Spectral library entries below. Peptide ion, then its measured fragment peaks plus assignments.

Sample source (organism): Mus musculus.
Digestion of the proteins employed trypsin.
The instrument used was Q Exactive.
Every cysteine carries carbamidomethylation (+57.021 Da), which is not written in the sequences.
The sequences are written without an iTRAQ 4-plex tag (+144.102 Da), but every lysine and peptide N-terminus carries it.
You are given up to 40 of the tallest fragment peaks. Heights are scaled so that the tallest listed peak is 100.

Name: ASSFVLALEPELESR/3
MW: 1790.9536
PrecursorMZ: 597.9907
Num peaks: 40
110.071 45
120.081 65 Imm-F
136.076 45
145.108 24 intact tag
149.615 17
149.621 21
149.640 14
149.647 18
158.092 18 y1-NH3+
175.119 55 y1+
227.102 17 internal-EP
262.151 23 y2+
264.123 18
291.214 37
309.105 52
310.109 58
315.215 19
375.218 18
386.251 37
414.283 14
457.326 15
485.322 53
504.278 16 y4+
519.266 25 b4-H2O+
537.280 45 b4+
569.316 20
573.336 18
576.303 17
636.348 95 b5+
672.385 25
689.390 21
697.375 21
730.373 100 y6+
749.434 38 b6+
820.468 24 b7+
823.981 30
830.438 18
859.419 18 y7+
938.640 20
1150.597 14
Chance of being right: 99%